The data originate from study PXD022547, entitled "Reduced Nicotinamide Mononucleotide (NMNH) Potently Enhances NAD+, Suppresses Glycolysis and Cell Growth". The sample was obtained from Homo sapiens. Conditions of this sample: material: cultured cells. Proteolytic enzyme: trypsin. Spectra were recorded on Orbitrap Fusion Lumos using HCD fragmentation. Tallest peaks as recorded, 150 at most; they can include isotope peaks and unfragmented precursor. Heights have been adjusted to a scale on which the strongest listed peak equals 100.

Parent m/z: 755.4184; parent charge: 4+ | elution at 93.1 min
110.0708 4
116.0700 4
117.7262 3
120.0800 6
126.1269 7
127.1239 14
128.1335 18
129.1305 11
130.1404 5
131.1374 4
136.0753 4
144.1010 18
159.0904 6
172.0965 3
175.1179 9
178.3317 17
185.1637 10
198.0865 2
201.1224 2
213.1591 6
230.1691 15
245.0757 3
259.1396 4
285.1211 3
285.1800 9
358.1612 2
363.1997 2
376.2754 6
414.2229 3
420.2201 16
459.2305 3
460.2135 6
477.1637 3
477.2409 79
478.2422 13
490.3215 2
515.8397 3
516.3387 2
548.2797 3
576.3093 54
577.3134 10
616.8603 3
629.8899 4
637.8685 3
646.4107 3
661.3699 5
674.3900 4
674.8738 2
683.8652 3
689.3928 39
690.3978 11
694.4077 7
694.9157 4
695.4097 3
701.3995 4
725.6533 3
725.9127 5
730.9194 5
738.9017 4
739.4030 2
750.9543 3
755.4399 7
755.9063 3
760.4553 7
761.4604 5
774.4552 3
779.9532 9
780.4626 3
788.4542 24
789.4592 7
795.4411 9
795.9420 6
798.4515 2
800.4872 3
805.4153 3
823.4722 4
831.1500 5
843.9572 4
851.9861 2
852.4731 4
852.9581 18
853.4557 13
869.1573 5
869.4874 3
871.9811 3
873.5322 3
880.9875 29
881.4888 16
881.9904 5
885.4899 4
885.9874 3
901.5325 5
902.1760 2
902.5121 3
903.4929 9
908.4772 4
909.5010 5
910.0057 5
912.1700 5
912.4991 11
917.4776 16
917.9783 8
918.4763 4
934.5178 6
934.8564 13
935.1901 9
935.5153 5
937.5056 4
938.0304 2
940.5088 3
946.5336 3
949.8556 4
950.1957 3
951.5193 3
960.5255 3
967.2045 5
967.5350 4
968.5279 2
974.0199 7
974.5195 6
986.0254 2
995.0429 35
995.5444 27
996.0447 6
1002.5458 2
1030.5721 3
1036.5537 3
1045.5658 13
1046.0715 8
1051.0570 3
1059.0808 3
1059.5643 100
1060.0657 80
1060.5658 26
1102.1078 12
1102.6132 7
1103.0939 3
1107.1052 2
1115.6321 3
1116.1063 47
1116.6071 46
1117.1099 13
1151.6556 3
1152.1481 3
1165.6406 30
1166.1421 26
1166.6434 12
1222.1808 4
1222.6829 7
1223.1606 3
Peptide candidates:
* (tmt)-VLEDSDLK(lac)K(tmt)SDIDEIVLVGGSTR (prob. 0.45)
Measured neutral mass: 3017.644 Da
Peak identities: 126.1269 is reporter, 127.1239 is reporter, 128.1335 is reporter, 129.1305 is reporter, 130.1404 is reporter, 131.1374 is reporter, 175.1179 is y1, 185.1637 is internal IV-CO, 213.1591 is internal IV, 230.1691 is whole tag, 245.0757 is internal ED, 259.1396 is y2-NH3, 358.1612 is internal LED, 363.1997 is y3, 420.2201 is y4, 459.2305 is y5-H2O, 460.2135 is y5-NH3, 477.2409 is y5, 478.2422 is y5 iso1, 576.3093 is y6, 577.3134 is y6 iso1, 689.3928 is y7, 690.3978 is y7 iso1, 779.9532 is b9++, 788.4542 is y8, 789.4592 is y8 iso1, 823.4722 is b10++, 871.9811 is b11-H2O++, 880.9875 is b11++, 881.4888 is b11++ iso1, 881.9904 is b11++ iso2, 995.0429 is b13++, 995.5444 is b13++ iso1, 996.0447 is b13++ iso2, 1051.0570 is b14-NH3++, 1059.5643 is b14++, 1060.0657 is b14++ iso1, 1060.5658 is b14++ iso2, 1107.1052 is b15-H2O++, 1116.1063 is b15++, 1116.6071 is b15++ iso1, 1117.1099 is b15++ iso2, 1165.6406 is b16++, 1166.1421 is b16++ iso1, 1166.6434 is b16++ iso2, 1222.1808 is b17++, 1222.6829 is b17++ iso1